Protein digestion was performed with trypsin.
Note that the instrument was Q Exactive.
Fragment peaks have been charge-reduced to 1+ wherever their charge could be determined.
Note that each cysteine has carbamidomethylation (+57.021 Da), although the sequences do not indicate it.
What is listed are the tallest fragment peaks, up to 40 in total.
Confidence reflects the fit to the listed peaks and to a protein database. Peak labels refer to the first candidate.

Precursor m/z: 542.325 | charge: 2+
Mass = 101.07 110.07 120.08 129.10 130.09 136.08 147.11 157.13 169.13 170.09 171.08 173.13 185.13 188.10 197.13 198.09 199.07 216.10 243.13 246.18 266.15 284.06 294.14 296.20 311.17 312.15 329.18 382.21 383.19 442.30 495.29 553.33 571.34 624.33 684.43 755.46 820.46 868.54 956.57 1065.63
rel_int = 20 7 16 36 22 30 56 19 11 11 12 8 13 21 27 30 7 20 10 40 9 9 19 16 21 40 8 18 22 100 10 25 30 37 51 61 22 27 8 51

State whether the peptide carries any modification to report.
No, none.

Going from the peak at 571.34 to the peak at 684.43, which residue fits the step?
The two peaks differ by 113.09; this matches leucine or isoleucine (L/I), residue mass 113.08.

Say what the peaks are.
* 147.11 = y1
* 246.18 = y2
* 442.30 = y4
* 571.34 = y5
* 684.43 = y6
* 755.46 = y7
* 868.54 = y8
* 216.10 = b2
* 329.18 = b3
* 129.10 = y1-H2O
* 130.09 = y1-NH3
* 553.33 = y5-H2O
* 198.09 = b2-H2O
* 199.07 = b2-NH3
* 311.17 = b3-H2O
* 312.15 = b3-NH3
* 382.21 = b4-H2O
* 383.19 = b4-NH3
* 495.29 = b5-H2O
* 624.33 = b6-H2O
* 820.46 = b8-H2O
* 101.07 = a1
* 188.10 = a2
* 157.13 = LA-CO internal
* 169.13 = PV-CO internal
* 185.13 = LA internal
* 197.13 = PV internal
* 243.13 = IE internal
* 296.20 = PVV internal

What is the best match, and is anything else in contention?
QSLAIEPVVK, 0.99

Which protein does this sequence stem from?
Heat shock 70 kDa protein 4 (hspa4b, Q7ZUM5), residues 757 to 766.

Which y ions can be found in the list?
y1, y2, y4, y5, y6, y7 and y8.

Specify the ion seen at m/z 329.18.
That peak, m/z 329.18, is b3: the first 3 residues (QSL), charge 1+.

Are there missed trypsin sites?
No missed cleavages.